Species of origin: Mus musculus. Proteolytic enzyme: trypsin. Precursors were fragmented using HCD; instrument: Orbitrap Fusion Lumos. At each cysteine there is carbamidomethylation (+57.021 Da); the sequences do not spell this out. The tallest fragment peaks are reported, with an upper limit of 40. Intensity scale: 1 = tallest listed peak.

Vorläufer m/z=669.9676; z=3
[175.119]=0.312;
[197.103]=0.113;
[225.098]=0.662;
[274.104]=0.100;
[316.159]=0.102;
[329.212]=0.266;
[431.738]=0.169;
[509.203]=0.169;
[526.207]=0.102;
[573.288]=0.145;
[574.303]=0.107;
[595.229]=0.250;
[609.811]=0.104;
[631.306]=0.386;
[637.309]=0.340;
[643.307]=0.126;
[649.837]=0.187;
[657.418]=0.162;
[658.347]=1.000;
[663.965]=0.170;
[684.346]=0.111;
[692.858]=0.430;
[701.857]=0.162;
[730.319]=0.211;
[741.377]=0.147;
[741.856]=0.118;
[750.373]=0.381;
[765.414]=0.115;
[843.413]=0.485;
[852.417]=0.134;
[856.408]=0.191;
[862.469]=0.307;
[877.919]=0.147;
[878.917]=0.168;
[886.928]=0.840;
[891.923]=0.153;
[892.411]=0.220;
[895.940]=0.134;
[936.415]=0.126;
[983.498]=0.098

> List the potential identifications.
HSWDS(+79.97)PAFNNDVVQRR
ID confidence: 99%

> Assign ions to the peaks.
175.119 (y1) | 657.418 (y5) | 329.212 (y5++) | 574.303 (y9++) | 609.811 (y10++) | 658.347 (y11++) | 741.856 (y12++) | 892.411 (y14++) | 225.098 (b2) | 526.207 (b4) | 983.498 (y8-NH3) | 649.837 (y11-NH3++) | 692.858 (y12-H3PO4++) | 750.373 (y13-H3PO4++) | 843.413 (y14-H3PO4++) | 886.928 (y15-H3PO4++) | 595.229 (b5-H3PO4) | 197.103 (a2) | 637.309 (p-H3PO4+++) | 663.965 (p-H2O+++)

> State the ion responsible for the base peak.
That's y11++ at m/z 658.347, in other words the last 11 residues (PAFNNDVVQRR), charge 2+.

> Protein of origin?
IQ motif and SEC7 domain-containing protein 2 (Iqsec2, Q5DU25), residues 730 to 745.